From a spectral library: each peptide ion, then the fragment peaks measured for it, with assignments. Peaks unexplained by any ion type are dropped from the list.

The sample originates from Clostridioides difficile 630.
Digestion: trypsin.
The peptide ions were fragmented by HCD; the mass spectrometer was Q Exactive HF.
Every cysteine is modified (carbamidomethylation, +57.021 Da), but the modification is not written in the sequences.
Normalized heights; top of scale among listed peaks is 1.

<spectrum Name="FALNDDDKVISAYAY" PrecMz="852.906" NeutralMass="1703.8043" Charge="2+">
<mz_values>120.081 136.076 182.081 191.118 201.122 219.113 235.108 253.119 322.140 393.177 460.133 791.320 919.409 1000.475 1001.457 1018.477 1131.568 1218.604 1289.630</mz_values>
<intensity_values>0.35 1.00 0.33 0.24 0.11 0.35 0.21 0.28 0.11 0.04 0.05 0.04 0.04 0.05 0.04 0.12 0.09 0.04 0.12</intensity_values>
<ann>"immonium F" "immonium Y" "y(1)" "a(2)" "internal IS" "b(2)" "y(2)-H2O" "y(2)" "internal SAY" "internal SAYA" "internal NDDD" "b(7)" "b(8)" "b(9)-H2O" "b(9)-NH3" "b(9)" "b(10)" "b(11)" "b(12)"</ann>
</spectrum>
Match confidence: 99%

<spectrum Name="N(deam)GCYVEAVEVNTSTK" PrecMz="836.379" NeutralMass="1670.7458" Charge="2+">
<mz_values>129.102 133.043 136.076 147.113 229.119 248.160 296.104 300.155 305.091 315.075 324.101 333.086 335.192 423.170 436.240 468.155 496.150 550.284 567.225 595.219 649.353 778.395 827.383 877.459 948.498 1077.544 1176.611</mz_values>
<intensity_values>0.11 0.44 0.51 0.10 0.06 0.06 0.20 0.11 0.16 0.10 0.15 0.78 0.11 0.11 0.20 0.19 0.26 0.39 0.18 0.14 0.24 0.46 0.13 0.43 0.54 1.00 0.55</intensity_values>
<ann>"y(1)-H2O" "immonium C(cam)" "immonium Y" "y(1)" "internal VE" "y(2)" "internal CY-CO" "internal VEA" "a(3)" "b(3)-H2O" "internal CY" "b(3)" "y(3)" "internal CYV" "y(4)" "a(4)" "b(4)" "y(5)" "a(5)" "b(5)" "y(6)" "y(7)" "parent-H2O^2" "y(8)" "y(9)" "y(10)" "y(11)"</ann>
</spectrum>
Match confidence: 98%